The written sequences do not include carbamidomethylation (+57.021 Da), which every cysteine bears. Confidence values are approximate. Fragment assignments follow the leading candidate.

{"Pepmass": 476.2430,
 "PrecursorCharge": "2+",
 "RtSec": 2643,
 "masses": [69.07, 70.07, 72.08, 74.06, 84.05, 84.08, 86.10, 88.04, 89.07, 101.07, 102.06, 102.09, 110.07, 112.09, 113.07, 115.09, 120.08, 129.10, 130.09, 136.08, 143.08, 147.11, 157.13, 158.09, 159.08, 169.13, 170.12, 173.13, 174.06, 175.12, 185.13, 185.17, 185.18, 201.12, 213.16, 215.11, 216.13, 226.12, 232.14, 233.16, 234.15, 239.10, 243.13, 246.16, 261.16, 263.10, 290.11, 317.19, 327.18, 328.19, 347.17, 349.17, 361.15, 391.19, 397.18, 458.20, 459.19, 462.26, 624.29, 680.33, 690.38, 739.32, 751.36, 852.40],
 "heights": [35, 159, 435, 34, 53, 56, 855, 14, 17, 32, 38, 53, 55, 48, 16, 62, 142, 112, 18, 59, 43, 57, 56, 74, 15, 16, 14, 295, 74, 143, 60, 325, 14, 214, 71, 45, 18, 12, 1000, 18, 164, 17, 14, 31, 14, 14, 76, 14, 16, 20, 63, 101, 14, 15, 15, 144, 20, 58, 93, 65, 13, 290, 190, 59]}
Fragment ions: y1 +R at 175.12 | y2 +A at 246.16 | y3 +A at 317.19 | y5 +FC at 624.29 | y6 +D at 739.32 | y7 +L at 852.40 | b2 +VL at 213.16 | b3 +D at 328.19 | y1-NH3 at 158.09 | a2 at 185.17 | int(AA-CO) at 115.09 | int(AA) at 143.08 | int(DF) at 263.10 | imm(V) at 72.08 | imm(L/I) at 86.10 | imm(D) at 88.04 | imm(R-NH3) at 112.09 | imm(F) at 120.08
Candidates, best first:
1) VLDFCAAR: good, 90%
Chemical formula: C41H66N12O12S
Monoisotopic mass: 950.4644 Da
Error: +7.4 ppm
Backbone bonds with an ion: 6 of 7
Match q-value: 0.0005
Protein: Peptide O-xylosyltransferase (Pden_1857, A1B360)
Protein positions: 200-207
Organism: Paracoccus denitrificans
Observed mass: 950.471 Da
Residues whose order the peaks leave open: F4-C5

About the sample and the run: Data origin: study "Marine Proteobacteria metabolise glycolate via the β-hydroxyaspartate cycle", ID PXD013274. The sample was obtained from Paracoccus denitrificans PD1222. Conditions of this sample: strain: PD1222; material: cells; time: mid-exponential phase; extract: SDS lysate, tryptic peptides (SP3). The digesting enzyme was trypsin. The measurements were made on Q Exactive.